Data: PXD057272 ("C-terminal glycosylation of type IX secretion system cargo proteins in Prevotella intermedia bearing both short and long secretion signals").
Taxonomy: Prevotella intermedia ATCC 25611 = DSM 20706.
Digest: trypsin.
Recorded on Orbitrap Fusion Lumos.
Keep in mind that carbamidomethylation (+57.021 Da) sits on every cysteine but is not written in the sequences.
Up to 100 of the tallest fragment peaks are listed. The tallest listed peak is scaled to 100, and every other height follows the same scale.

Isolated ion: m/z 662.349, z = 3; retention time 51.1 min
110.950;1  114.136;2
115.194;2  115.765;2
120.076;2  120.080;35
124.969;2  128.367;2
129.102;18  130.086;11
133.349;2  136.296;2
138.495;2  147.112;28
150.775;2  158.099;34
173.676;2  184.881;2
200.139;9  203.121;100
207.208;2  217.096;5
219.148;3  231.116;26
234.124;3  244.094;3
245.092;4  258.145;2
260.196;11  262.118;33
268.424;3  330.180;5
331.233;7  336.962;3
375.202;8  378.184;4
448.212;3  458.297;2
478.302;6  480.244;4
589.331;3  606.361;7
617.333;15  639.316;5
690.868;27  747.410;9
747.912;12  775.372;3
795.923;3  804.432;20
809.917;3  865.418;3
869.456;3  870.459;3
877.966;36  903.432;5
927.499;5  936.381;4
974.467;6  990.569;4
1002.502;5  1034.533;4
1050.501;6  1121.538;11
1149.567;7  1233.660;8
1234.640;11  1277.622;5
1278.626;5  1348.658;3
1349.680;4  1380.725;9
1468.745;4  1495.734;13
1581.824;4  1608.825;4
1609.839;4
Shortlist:
* MVFNIFGADRIDQFAIK (prob. 99%)
Molecular formula: C92H141N23O24S
Calculated mass: 1984.0241 Da
Intensity explained: 67%
Bonds covered: 12 of 16
Labelled peaks:
mz,ion
147.112,y1
260.196,y2
331.233,y3
478.302,y4
606.361,y5
990.569,y8
1233.660,y11
617.333,y11²⁺
1380.725,y12
690.868,y12²⁺
747.410,y13²⁺
804.432,y14²⁺
877.966,y15²⁺
927.499,y16²⁺
231.116,b2
378.184,b3
129.102,y1-H2O
130.086,y1-NH3
589.331,y5-NH3
795.923,y14-NH3²⁺
869.456,y15-NH3²⁺
203.121,a2
234.124,int. FN-CO
244.094,int. DQ
262.118,int. FN
375.202,int. FNI
120.080,imm(F)
747.912,y13²⁺ isotope